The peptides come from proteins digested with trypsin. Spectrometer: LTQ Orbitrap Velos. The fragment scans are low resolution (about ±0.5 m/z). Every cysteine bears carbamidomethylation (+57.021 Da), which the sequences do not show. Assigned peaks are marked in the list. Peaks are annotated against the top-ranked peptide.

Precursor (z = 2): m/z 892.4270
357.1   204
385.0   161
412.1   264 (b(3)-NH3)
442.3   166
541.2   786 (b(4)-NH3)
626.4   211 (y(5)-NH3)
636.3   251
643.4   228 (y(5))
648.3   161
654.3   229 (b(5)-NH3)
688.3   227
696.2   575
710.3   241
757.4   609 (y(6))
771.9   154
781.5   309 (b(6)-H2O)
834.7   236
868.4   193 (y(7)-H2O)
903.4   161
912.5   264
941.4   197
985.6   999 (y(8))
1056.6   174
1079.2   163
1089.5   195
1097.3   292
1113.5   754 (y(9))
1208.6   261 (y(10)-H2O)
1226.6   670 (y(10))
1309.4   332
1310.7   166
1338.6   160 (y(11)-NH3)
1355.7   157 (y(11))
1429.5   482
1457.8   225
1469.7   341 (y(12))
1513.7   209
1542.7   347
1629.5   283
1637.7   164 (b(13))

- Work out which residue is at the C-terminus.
  Lysine, i.e. K.

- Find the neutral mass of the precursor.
  Subtract 1.00728 from the m/z and multiply the result by 2: 1782.839 Da.

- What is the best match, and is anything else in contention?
  QWNELQVENGEFYK
ID confidence: firm, 99%
Also possible: none found

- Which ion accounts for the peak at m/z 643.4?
  The ion at m/z 643.4 is y(5), corresponding to the last 5 residues (GEFYK), charge 1+.

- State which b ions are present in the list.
  b13.